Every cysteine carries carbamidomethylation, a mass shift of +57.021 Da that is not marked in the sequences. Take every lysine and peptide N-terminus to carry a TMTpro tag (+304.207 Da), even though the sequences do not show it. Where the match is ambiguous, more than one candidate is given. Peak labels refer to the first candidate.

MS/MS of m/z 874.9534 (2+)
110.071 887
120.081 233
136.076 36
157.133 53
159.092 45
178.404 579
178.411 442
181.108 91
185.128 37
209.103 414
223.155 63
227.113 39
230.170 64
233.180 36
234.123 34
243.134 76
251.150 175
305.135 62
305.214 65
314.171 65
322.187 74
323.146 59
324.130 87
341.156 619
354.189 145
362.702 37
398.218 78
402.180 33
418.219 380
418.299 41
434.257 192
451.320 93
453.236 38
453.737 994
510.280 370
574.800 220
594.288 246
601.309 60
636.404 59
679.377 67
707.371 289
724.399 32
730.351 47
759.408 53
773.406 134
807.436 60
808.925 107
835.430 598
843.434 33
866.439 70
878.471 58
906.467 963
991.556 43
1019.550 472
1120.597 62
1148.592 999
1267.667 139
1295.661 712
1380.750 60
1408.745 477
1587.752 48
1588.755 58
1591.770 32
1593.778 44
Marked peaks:
110.07 → immonium H
120.08 → immonium F
157.13 → AL-28 internal
181.11 → HA-28 internal
185.13 → AL internal
209.10 → HA internal
223.16 → LH-28 internal
243.13 → LE internal
251.15 → LH internal
305.21 → whole tag
314.17 → ALE internal
322.19 → LHA internal
323.15 → y3-18
324.13 → y3-17
341.16 → y3
398.22 → FLH internal
402.18 → CLQ internal
434.26 → b1
594.29 → b2
601.31 → y5
679.38 → a3
707.37 → b3
730.35 → y6
773.41 → b10^2
807.44 → a4
808.93 → b11^2
835.43 → b4
843.43 → y7
866.44 → prec-17^2
878.47 → a5
906.47 → b5
991.56 → a6
1019.55 → b6
1120.60 → a7
1148.59 → b7
1267.67 → a8
1295.66 → b8
1380.75 → a9
1408.75 → b9
First choice: ECLQALEFLHAN, probability 0.99
Precursor error: +2.0 ppm; Bonds covered: 11 of 11; Protein match: Serine/threonine-protein kinase PAK 2 (PAK2, Q13177); Protein positions: 351-362; Protein's organism: Homo sapiens; Peptide ends: one end was not made by the enzyme

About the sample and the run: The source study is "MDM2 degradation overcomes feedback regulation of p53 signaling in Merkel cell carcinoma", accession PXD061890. Sample source (organism): Homo sapiens. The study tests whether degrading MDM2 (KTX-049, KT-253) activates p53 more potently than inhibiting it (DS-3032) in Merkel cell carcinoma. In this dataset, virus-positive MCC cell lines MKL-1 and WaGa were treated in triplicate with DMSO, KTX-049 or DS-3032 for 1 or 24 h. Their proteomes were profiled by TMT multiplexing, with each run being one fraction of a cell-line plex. Digestion protease: trypsin. Spectra were recorded on Orbitrap Fusion Lumos using HCD fragmentation.